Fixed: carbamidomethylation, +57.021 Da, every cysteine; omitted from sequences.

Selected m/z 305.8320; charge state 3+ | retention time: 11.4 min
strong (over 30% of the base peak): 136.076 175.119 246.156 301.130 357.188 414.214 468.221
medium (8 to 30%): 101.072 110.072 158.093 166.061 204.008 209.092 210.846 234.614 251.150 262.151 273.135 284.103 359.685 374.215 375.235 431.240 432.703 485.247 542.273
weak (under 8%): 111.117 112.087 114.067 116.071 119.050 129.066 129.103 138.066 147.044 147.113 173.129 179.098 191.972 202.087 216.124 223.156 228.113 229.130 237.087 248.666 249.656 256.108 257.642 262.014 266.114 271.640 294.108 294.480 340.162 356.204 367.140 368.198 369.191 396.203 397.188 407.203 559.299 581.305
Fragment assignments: y1+ 175.12 | y2+ 246.16 | y3+ 374.22 | b2+ 301.13 | b3+ 414.21 | b4+ 542.27 | b4++ 271.64 | y1-NH3+ 158.09 | y2-NH3+ 229.13 | y3-H2O+ 356.20 | y3-NH3+ 357.19 | y3-NH3++ 179.10 | y4-NH3+ 485.25 | y6-NH3++ 368.20 | b3-H2O+ 396.20 | a2+ 273.14 | int. HL-CO 223.16 | int. HL 251.15 | imm(Q) 101.07 | imm(H) 110.07 | imm(R-NH3) 112.09 | imm(Y) 136.08
Likeliest peptide: YHLQQAR - very high, 98%
Calculated mass: 914.4722 Da | Cleavages seen: 5 of 6 | From protein: Transcription factor E3 (TFE3, P19532) | Position in protein: 189-195 | Organism: Homo sapiens | Neutral mass: 914.474 Da | Order not shown by the fragments: Y1-H2

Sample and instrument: Species: Homo sapiens. The proteins were cleaved with trypsin. Fragmentation technique: HCD.